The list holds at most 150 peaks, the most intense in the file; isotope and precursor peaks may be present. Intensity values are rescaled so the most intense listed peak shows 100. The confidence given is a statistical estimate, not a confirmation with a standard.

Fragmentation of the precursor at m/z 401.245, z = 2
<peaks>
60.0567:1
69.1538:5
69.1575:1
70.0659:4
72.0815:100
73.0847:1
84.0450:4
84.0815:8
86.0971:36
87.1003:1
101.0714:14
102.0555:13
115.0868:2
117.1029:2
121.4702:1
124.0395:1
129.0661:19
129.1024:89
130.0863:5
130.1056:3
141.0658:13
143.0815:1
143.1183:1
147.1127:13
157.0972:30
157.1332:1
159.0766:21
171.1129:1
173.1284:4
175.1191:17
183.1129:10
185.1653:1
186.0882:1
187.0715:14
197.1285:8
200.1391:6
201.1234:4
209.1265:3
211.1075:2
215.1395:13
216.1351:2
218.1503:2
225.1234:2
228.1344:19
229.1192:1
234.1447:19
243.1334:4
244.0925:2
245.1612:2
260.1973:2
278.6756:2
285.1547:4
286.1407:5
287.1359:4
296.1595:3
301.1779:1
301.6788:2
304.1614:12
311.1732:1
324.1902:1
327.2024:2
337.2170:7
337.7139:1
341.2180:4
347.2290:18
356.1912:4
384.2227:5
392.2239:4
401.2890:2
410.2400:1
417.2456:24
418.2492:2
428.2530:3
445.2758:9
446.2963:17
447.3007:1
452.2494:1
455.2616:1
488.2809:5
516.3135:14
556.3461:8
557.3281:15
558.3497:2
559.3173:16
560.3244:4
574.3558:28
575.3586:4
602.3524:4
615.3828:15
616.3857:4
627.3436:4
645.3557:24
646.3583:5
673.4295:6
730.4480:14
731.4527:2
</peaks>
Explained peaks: 72.08 -> Imm-V; 73.08 -> Imm-V 13C; 84.05 -> Imm-Q-NH3; 84.08 -> Imm-K-NH3; 86.10 -> Imm-L/I; 87.10 -> Imm-L/I 13C; 101.07 -> a(2); 129.07 -> b(2); 129.10 -> y(1)-H2O; 130.09 -> y(1)-NH3; 130.11 -> y(1)-H2O 13C; 147.11 -> y(1); 157.10 -> int GV; 173.13 -> int LS-CO; 183.11 -> int LS-H2O; 200.14 -> a(3); 201.12 -> int LS; 215.14 -> y(4)-NH3++; 216.14 -> y(2)-H2O; 228.13 -> b(3); 234.14 -> y(2); 278.68 -> y(5)-H2O++; 285.15 -> int GVQ; 327.20 -> int VQV; 337.22 -> y(6)++; 341.22 -> int QVL; 347.23 -> y(3); 356.19 -> b(4); 384.22 -> int GVQV; 428.25 -> int QVLS; 446.30 -> y(4); 447.30 -> y(4) 13C; 455.26 -> b(5); 556.35 -> y(5)-H2O; 557.33 -> y(5)-NH3; 574.36 -> y(5); 575.36 -> y(5) 13C; 673.43 -> y(6); 730.45 -> y(7); 731.45 -> y(7) 13C
Peptide candidates:
1. AGVQVLSK (confidence 99%)
PTMs: none; Chemical formula: C35H64N10O11; Calculated monoisotopic mass: 800.4756 Da; Bonds covered: 7 of 7; Observed mass: 800.475 Da; Stretches of unproven order: none

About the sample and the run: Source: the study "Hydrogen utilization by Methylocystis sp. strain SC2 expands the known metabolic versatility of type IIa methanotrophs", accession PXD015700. The sample derives from Methylocystis hydrogenophila. Recorded for this sample: strain: SC2; material: cells. Proteolysis: trypsin. Instrument = Q Exactive.